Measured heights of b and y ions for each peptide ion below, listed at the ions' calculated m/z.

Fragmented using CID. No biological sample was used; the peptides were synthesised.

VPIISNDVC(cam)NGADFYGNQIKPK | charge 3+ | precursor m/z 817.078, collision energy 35
784.468[100] y7
1013.968[73] y18(2+)
1070.510[59] y19(2+)
1127.052[39] y20(2+)
970.452[16] y17(2+)
855.917[15] y15(2+)
913.431[8] y16(2+)
947.531[7] y8
547.803[6] y9(2+)
739.398[6] b7
806.383[5] y14(2+)
1175.578[5] y21(2+)
1094.599[5] y9
423.297[5] b4
838.467[4] b8
474.269[4] y8(2+)
1209.626[4] y10
1355.626[3] b13
372.261[3] y3
669.346[3] y12(2+)
726.367[3] y13(2+)
1112.541[2] b10
244.166[2] y2
998.498[2] b9
727.446[2] y6
310.213[2] b3
605.317[2] y10(2+)
1240.599[2] b12
510.329[2] b5
640.835[1] y11(2+)
613.403[1] y5
1502.694[1] b14
624.372[1] b6
485.345[1] y4
1169.562[1] b11
1337.685[1] y12
1665.758[1] b15
1280.663[1] y11
1451.728[1] y13
1611.758[1] y14
1964.881[1] b18
1722.779[1] b16
392.737[1] y7(2+)
364.227[1] y6(2+)
243.176[1] y4(2+)
1710.827[1] y15

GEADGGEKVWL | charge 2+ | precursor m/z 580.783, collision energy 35
515.235[100] b10(2+)
843.384[80] b9
318.181[42] y2
487.751[30] y9(2+)
1029.464[26] b10
903.457[14] y8
788.430[9] y7
744.316[8] b8
187.071[8] b2
731.409[8] y6
545.345[8] y4
974.494[7] y9
552.272[6] y10(2+)
258.108[6] b3
616.221[6] b7
373.135[5] b4
430.157[5] b5
422.196[4] b9(2+)
417.250[4] y3
487.178[3] b6
674.387[3] y5
452.232[1] y8(2+)
366.208[1] y6(2+)
1103.537[1] y10

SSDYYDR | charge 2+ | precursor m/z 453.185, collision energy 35
731.252[100] b6
731.299[100] y5
616.225[42] b5
616.273[42] y4
175.071[36] b2
175.119[36] y1
290.098[27] b3
290.146[27] y2
366.153[6] y5(2+)
409.669[5] y6(2+)
818.332[4] y6
453.162[1] b4
453.209[1] y3

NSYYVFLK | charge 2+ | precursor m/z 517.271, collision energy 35
832.460[100] y6
669.397[72] y5
365.146[29] b3
202.082[20] b2
506.334[11] y4
407.265[11] y3
460.250[8] y7(2+)
919.492[7] y7
887.430[5] b7
627.277[4] b5
416.734[4] y6(2+)
528.209[3] b4
260.197[3] y2
774.346[2] b6
147.113[1] y1
335.202[1] y5(2+)

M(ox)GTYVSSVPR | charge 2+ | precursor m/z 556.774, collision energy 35
545.304[100] y5
807.436[93] y7
644.373[76] y6
272.172[75] y2
205.064[44] b2
568.244[35] b5
458.272[31] y4
306.112[21] b3
371.240[19] y3
841.376[19] b8
469.175[15] b4
908.484[14] y8
655.276[8] b6
273.156[7] y5(2+)
175.119[5] y1
965.505[5] y9
742.308[4] b7
454.745[3] y8(2+)
404.222[2] y7(2+)
938.429[2] b9
322.690[1] y6(2+)
483.256[1] y9(2+)

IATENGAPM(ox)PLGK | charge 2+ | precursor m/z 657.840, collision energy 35
414.271[100] y4
565.779[53] y11(2+)
900.461[48] y9
901.408[46] b9
786.418[40] y8
415.219[27] b4
1111.545[24] b11
729.396[20] y7
529.262[12] b5
1029.503[11] y10
1130.551[11] y11
204.134[10] y2
601.298[8] y12(2+)
286.176[6] b3
1168.567[5] b12
561.307[5] y5
586.283[4] b6
515.255[3] y10(2+)
317.218[2] y3
450.734[1] y9(2+)
1201.588[1] y12
754.373[1] b8
998.461[1] b10
365.202[1] y7(2+)
658.359[1] y6
185.128[1] b2

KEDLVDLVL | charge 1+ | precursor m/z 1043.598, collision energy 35
912.504[100] b8
813.435[31] b7
700.351[22] b6
585.324[16] b5
486.256[3] b4
373.172[2] b3
671.434[1] y6
344.254[1] y3
786.461[1] y7
915.503[1] y8
459.281[1] y4
558.350[1] y5